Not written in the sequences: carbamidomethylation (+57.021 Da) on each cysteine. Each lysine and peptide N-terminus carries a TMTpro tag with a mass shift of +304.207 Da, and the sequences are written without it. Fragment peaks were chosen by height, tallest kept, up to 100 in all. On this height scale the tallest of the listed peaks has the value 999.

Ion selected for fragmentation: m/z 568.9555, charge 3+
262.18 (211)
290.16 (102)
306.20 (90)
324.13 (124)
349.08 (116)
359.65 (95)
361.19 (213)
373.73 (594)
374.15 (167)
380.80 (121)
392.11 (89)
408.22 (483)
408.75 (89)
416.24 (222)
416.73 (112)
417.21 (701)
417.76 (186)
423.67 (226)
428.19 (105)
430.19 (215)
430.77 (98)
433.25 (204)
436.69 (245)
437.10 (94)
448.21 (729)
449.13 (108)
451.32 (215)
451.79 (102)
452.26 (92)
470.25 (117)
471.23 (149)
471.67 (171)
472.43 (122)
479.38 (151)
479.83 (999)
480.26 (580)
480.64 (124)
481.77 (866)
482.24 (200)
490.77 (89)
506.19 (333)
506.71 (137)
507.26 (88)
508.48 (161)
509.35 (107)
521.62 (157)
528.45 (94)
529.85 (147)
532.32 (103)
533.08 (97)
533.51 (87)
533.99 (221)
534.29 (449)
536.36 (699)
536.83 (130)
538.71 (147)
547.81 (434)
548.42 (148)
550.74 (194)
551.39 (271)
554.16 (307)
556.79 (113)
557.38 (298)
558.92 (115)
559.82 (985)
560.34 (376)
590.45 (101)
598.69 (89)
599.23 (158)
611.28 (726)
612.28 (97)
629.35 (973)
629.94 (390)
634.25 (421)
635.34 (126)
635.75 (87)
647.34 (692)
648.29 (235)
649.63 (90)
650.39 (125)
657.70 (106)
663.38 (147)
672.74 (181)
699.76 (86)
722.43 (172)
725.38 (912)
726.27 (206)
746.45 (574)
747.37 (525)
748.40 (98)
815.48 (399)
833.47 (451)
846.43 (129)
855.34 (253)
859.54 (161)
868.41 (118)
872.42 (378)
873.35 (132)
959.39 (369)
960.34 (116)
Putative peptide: QVDVSFNYSADR, probability 99%
Modified residues: only the fixed ones | Calculated mass: 1703.8440 Da | Precursor mass error: +0.4 ppm | From protein: Chaperone protein DnaK (KY5_6294c, A0A291QIA0) | Location: 513-524 | Organism: Streptomyces formicae | Neutral mass: 1703.845 Da | Residues whose order the peaks leave open: D11-R12
Labelled peaks: y2 at 290.16, y3 at 361.19, y4-H2O at 430.19, b1 at 433.25, y7++ at 436.69, y4 at 448.21, y4 isotope at 449.13, y8++ at 480.26, b6-H2O++ at 481.77, b6++ at 490.77, y9++ at 529.85, b2 at 532.32, b7++ at 547.81, y5 at 611.28, y5 isotope at 612.28, b8++ or b3-H2O at 629.35, b3 at 647.34, b3 isotope at 648.29, y6 at 725.38, y6 isotope at 726.27, b4 at 746.45, b5-H2O at 815.48, b5 at 833.47, y7 at 872.42, y7 isotope at 873.35, y8 at 959.39, y8 isotope at 960.34

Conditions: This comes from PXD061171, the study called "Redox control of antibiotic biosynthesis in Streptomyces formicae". Derived from Streptomyces formicae. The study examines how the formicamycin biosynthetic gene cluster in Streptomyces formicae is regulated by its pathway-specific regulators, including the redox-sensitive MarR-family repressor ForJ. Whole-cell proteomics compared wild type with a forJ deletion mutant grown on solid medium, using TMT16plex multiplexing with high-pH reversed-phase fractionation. Sample conditions: material: whole-cell biomass; medium: SFM agar; time: 5 days growth. Peptides were produced with trypsin as the protease. Instrument: Orbitrap Eclipse; fragmentation: CID. MS2 resolution: low (0.5 m/z tolerance).